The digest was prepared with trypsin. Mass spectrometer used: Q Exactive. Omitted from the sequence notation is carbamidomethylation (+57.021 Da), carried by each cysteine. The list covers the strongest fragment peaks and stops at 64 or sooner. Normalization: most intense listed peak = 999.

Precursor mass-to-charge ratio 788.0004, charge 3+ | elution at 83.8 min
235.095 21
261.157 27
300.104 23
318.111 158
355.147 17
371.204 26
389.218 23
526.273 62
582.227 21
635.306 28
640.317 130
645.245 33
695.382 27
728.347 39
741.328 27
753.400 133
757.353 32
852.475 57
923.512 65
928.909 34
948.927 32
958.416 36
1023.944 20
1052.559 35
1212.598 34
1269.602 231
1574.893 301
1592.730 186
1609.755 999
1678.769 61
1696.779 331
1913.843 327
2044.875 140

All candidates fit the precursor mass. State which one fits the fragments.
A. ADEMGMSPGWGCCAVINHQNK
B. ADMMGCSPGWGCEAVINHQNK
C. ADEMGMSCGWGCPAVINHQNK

B
Ion matches (b and y): 9 for A, 18 for B and 9 for C.

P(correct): 99%
What each peak is: 261.157 = y2+; 389.218 = y3+; 526.273 = y4+; 640.317 = y5+; 753.400 = y6+; 852.475 = y7+; 923.512 = y8+; 1052.559 = y9+; 1212.598 = y10+; 1269.602 = y11+; 635.306 = y11++; 728.347 = y12++; 1609.755 = y14+; 1696.779 = y15+; 928.909 = y16++; 1913.843 = y17+; 2044.875 = y18+; 318.111 = b3+; 371.204 = y3-H2O+; 1592.730 = y14-NH3+; 1678.769 = y15-H2O+; 948.927 = y17-NH3++; 300.104 = b3-H2O+